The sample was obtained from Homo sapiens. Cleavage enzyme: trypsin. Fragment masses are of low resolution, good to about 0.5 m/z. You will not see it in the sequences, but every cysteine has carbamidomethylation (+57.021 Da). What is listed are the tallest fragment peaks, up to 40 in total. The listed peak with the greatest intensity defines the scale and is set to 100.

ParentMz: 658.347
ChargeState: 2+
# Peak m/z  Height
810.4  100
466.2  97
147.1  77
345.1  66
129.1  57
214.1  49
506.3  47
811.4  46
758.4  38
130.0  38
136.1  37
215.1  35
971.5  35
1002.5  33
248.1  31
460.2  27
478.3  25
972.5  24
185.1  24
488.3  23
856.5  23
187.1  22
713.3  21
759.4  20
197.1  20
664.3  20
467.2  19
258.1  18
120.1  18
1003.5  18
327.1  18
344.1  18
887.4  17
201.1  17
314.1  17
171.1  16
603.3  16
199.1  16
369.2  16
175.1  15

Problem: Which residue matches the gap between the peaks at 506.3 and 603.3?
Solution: Gap: 97.0 | Match: proline (P) | Residue mass: 97.1

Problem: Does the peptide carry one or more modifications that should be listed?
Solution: Modifications to report: none.

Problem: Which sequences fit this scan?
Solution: KYTLPPGVDPTQ
Chance of being right: 0.99

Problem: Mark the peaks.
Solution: y1 = 147.1; y2 = 248.1; y3 = 345.1; y4 = 460.2; y7 = 713.3; y8 = 810.4; b4 = 506.3; b5 = 603.3; b8 = 856.5; b9 = 971.5; y1-H2O = 129.1; y3-H2O = 327.1; b4-H2O = 488.3; a4 = 478.3; immonium Y = 136.1; y8 M+1 = 811.4; b9 M+1 = 972.5